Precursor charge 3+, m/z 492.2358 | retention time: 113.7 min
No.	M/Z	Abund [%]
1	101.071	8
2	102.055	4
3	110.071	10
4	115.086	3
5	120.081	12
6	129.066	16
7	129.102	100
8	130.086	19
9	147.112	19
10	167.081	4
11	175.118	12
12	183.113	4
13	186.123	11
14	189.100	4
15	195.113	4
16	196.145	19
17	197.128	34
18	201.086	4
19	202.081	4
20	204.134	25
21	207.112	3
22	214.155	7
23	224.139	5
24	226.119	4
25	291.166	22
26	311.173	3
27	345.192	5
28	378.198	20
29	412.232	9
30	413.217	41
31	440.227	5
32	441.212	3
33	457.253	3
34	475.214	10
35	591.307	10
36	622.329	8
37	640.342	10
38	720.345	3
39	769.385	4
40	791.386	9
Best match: QIS[Phospho]FKAEVNSSGK [0.99]
PTMs: phosphorylation on S3 | Chemical formula: C60H100N17O24P | Monoisotopic mass: 1473.6865 Da | Cleavages seen: 7 of 12 | Protein's organism: Homo sapiens | Residues the ladder does not order: Q1-K5, V8-N9
Fragment ions: 147.112 [y1]; 204.134 [y2]; 291.166 [y3]; 378.198 [y4]; 591.307 [y6]; 720.345 [y7]; 791.386 [y8]; 129.102 [y1-H2O]; 130.086 [y1-NH3]; 186.123 [y2-H2O]; 475.214 [y5-NH3]; 224.139 [b2-H2O]; 311.173 [b3-H3PO4]; 101.071 [a1]; 214.155 [a2]; 102.055 [imm(E)]; 120.081 [imm(F)]

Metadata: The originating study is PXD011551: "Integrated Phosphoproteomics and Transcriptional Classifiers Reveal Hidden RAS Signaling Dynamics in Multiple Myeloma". This one is from Homo sapiens. Cleaved with trypsin. Acquired on Q Exactive Plus with HCD.